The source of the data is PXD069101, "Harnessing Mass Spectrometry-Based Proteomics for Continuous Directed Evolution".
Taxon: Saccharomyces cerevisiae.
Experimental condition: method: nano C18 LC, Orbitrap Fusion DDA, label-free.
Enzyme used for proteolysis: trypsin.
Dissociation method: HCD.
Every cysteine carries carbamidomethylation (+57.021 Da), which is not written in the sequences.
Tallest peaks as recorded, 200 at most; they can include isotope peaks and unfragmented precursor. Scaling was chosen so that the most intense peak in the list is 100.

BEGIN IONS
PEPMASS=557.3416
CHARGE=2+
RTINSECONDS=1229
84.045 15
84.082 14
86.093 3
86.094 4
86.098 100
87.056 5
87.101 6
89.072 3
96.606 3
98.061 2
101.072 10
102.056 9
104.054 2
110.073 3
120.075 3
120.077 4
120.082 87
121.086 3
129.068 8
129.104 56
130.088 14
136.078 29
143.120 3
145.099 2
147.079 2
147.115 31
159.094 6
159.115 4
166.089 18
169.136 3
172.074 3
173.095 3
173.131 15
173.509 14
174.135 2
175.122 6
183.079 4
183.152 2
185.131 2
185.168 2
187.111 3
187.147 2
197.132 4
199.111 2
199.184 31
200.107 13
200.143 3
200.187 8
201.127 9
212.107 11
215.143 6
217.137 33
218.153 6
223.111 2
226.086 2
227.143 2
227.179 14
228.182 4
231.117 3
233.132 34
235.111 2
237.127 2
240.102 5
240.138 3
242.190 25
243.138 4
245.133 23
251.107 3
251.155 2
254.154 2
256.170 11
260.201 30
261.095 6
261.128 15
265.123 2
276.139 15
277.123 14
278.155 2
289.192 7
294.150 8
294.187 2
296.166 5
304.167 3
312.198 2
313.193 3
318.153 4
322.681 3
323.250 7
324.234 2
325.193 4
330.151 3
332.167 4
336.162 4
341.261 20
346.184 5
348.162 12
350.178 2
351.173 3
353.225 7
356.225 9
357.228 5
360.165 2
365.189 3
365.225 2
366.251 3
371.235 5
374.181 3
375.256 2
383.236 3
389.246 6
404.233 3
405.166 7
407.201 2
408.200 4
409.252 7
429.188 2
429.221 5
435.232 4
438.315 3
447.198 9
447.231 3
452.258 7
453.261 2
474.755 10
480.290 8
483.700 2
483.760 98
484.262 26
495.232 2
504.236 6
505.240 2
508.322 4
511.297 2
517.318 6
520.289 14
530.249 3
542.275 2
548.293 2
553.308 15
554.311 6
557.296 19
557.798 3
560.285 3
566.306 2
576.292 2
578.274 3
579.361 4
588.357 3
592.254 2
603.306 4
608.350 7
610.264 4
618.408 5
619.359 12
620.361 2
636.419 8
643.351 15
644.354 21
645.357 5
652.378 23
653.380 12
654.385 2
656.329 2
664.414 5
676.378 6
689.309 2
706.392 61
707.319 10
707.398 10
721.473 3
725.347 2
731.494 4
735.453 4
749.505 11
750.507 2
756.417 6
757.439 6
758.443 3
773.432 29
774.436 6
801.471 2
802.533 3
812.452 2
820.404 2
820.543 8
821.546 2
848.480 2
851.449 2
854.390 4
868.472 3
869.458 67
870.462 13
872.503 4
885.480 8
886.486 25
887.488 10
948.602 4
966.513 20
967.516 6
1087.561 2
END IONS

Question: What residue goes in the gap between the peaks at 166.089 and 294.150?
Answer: For a gap of 128.061, the match is glutamine (Q), with residue mass 128.059.

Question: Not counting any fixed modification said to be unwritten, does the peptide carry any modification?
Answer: No modifications to list.

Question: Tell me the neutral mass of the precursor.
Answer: The m/z less the proton mass (1.00728), all multiplied by 2, is 1112.669 Da.

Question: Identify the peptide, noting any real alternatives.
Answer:
1) LKVPPTIAQF	0.99

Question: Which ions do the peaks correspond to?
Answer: Q-NH3 immonium 84.045; K-NH3 immonium 84.082; L/I immonium 86.098; L/I immonium 13C 87.101; Q immonium 101.072; F immonium 120.082; F immonium 13C 121.086; y1 166.089; b2 242.190; y2-H2O 276.139; y2-NH3 277.123; internal PPT-H2O 278.155; y2 294.150; internal VPP 294.187; internal PPT 296.166; internal PTI 312.198; internal IAQ 313.193; b3-H2O 323.250; b3-NH3 324.234; b3 341.261; y3-NH3 348.162; y3 365.189; b7-H2O++ 366.251; b7++ 375.256; internal PTIA 383.236; internal PPTI 409.252; b4 438.315; internal PPTIA 480.290; internal PTIAQ 511.297; internal PPTIAQ 608.350; b6-H2O 618.408; b6 636.419; y6 676.378; b7-H2O 731.494; b7 749.505; b7 13C 750.507; y7 773.432; y7 13C 774.436; b8-H2O 802.533; b8 820.543; b8 13C 821.546; y8 872.503; b9 948.602

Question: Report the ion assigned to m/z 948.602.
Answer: m/z 948.602 represents b9, namely the first 9 residues (LKVPPTIAQ), charge 1+.